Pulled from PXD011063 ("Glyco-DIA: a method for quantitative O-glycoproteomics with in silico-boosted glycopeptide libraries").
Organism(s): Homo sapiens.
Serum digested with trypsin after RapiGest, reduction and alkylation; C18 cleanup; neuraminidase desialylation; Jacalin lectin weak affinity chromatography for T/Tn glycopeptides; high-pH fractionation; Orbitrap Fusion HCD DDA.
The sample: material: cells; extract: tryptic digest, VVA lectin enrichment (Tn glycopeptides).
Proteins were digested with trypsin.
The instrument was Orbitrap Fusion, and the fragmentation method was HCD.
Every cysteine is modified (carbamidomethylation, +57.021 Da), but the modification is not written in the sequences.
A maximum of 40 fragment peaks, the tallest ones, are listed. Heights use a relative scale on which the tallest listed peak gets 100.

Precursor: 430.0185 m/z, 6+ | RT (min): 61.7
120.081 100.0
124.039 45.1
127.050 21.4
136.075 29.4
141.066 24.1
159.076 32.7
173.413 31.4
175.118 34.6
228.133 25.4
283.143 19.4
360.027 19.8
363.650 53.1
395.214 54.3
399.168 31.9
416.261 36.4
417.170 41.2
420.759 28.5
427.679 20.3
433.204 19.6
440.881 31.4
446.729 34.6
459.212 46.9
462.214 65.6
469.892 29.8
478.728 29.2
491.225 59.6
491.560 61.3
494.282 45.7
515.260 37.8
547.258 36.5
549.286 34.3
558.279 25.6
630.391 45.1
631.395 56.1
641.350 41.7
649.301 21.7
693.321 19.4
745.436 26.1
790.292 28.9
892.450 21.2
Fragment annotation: 175.118 y1 +R | 459.212 y3 +HM(+15.99) | 558.279 y4 +V | 478.728 y8^2 | 547.258 y9^2 +H | 649.301 y11^2 +GF | 433.204 y11^3 | 462.214 y12^3 +S | 491.225 y13^3 +S | 790.292 b9 | 395.214 y3-64 | 494.282 y4-64 | 641.350 y5-64 | 892.450 y8-64 | 446.729 y8-64^2 | 515.260 y9-64^2 | 141.066 b2-64 | 120.081 F immonium | 136.075 Y immonium | 491.560 y13^3 isotope
Leading candidate: GM(+15.99)GGHGYGGAGDASSGFHGGHFVHM(+15.99)R (strong, 90%)
Molecular formula: C108H151N37O34S2
Share of listed intensity explained: 56%
Protein match: Heterogeneous nuclear ribonucleoprotein H3 (HNRNPH3, P31942)
Position in protein: 175-200
Species: Homo sapiens
Residues whose order the peaks leave open: G1-G9, A10-A13, G16-F17, G19-F22, H24-M25